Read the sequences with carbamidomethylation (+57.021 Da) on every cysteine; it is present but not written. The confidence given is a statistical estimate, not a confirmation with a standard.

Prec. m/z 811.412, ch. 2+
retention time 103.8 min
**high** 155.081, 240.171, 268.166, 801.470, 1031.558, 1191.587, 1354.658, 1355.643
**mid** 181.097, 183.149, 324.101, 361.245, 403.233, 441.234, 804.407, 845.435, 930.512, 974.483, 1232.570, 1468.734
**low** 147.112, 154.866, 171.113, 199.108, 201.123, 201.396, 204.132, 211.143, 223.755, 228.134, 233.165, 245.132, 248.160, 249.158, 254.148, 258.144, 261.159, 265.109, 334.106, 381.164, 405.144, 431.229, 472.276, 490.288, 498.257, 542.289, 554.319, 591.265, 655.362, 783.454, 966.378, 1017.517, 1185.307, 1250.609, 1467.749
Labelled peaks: 147.112 -> y1 +K; 248.160 -> y2 +T; 361.245 -> y3 +L; 490.288 -> y4 +E; 801.470 -> y7 +PTL; 930.512 -> y8 +E; 1031.558 -> y9 +T; 1191.587 -> y10 +C; 1354.658 -> y11 +Y; 1467.749 -> y12 +I; 155.081 -> b2 +GP; 268.166 -> b3 +I; 431.229 -> b4 +Y; 591.265 -> b5 +C; 472.276 -> y4-H2O; 783.454 -> y7-H2O; 240.171 -> a3; 403.233 -> a4; 171.113 -> internal PT-CO; 181.097 -> internal PT-H2O; 183.149 -> internal PI-CO; 199.108 -> internal PT; 211.143 -> internal PI; 324.101 -> internal YC; 441.234 -> internal EPTL; 554.319 -> internal PTLEL; 655.362 -> internal PTLELT
Best match: GPIYCTEPTLELTK
Reliability: 0.99
Mods: only the fixed ones; Elemental formula: C72H116N16O24S; Monoisotopic mass: 1620.8069 Da; Share of listed intensity explained: 72%; Backbone bonds with an ion: 10 of 13; Taxon: Bdellovibrio bacteriovorus; Stretches of unproven order: G1-P2, P8-L10

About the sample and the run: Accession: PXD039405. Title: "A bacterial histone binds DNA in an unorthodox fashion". Sample details: organism: Bdellovibrio bacteriovorus; material: cells; extract: whole cell extract; method: Q Exactive, HCD, 120 min gradient. Protease for the digest: trypsin. Fragmentation was carried out by HCD.